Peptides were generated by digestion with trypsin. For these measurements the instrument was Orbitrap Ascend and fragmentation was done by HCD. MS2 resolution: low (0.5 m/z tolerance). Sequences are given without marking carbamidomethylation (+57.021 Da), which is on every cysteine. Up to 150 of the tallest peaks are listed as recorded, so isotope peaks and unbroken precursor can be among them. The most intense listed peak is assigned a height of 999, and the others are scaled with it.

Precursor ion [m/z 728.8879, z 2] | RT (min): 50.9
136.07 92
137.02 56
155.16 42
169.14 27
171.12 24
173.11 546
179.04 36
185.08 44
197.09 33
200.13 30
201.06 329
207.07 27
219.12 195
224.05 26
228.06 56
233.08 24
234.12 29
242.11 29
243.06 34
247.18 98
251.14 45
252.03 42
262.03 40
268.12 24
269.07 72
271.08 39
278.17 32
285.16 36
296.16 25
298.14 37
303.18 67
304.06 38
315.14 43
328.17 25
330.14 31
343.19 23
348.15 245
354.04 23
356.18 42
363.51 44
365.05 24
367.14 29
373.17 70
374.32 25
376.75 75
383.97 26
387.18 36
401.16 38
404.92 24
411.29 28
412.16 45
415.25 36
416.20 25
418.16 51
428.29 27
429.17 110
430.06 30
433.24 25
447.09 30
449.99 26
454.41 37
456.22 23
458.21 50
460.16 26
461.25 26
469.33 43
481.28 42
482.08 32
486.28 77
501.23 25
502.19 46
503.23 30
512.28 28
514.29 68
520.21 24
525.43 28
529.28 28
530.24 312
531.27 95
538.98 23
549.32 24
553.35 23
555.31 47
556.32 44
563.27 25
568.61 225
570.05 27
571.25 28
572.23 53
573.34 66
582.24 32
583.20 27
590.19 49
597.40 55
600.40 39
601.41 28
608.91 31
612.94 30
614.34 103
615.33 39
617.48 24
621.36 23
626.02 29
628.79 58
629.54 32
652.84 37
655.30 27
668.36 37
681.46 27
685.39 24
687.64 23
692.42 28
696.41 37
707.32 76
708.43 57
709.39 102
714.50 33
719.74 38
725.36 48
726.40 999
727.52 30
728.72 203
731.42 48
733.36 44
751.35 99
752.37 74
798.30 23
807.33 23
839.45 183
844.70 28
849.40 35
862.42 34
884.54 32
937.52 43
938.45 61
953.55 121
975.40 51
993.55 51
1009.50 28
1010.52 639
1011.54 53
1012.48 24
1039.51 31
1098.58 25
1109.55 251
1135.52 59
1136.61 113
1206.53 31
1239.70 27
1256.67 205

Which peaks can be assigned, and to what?
155.16: y_1 | 269.07: y_2 | 429.17: y_3 | 530.24: y_4 | 726.40: y_6 | 839.45: y_7 | 953.55: y_8 | 1010.52: y_9 | 1109.55: y_10 | 1256.67: y_11 | 201.06: b_2 | 348.15: b_3 | 731.42: b_7 | 251.14: y_2-H2O | 412.16: y_3-NH3 | 512.28: y_4-H2O | 709.39: y_6-NH3 | 330.14: b_3-H2O | 486.28: b_5-H2O | 173.11: a_2 | 430.06: y_3 isotope | 531.27: y_4 isotope | 727.52: y_6 isotope

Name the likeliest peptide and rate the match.
  TVFVGNLPVTCNK(+8) [0.99]

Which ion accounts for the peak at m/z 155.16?
Ion y_1 is the peak at m/z 155.16: the last residue (K), charge 1+.

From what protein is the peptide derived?
RNA-binding protein 34 (RBM34, P42696), residues 186 to 198.

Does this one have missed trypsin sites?
Missed cleavages: none.